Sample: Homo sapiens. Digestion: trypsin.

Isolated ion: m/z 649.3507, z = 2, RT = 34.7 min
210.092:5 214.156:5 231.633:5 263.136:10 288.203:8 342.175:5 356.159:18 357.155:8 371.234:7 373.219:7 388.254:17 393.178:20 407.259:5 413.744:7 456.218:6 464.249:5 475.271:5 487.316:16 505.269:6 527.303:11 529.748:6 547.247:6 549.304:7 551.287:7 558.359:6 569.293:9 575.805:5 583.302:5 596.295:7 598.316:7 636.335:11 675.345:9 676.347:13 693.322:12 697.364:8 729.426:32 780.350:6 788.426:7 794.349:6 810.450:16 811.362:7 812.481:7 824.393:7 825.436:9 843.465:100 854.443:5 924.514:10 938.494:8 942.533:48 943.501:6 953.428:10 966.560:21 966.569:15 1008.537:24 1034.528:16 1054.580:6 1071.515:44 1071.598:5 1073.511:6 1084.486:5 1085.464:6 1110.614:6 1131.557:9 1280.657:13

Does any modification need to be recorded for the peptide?
Yes, record acetylation on the N-terminus.

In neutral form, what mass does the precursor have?
That works out to 1296.687 Da: (m/z − 1.00728) × 2.

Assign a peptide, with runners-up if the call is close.
[Acetyl]-ANQVNGNAVQLK
Estimated probability: 99%

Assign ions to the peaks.
y8 (843.465) | y9 (942.533) | y7 (729.426) | b3 (356.159) | y3 (388.254) | y4 (487.316) | y3-NH3 (371.234) | b8 (811.362) | int. NQVN (456.218) | y5 (558.359) | b8-NH3 (794.349) | int. NQV (342.175)

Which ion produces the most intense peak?
Assignment for m/z 843.465: y8, i.e. the last 8 residues (NGNAVQLK), charge 1+.

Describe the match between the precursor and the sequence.
Against the calculated m/z of 649.3466, the error is +6.3 ppm.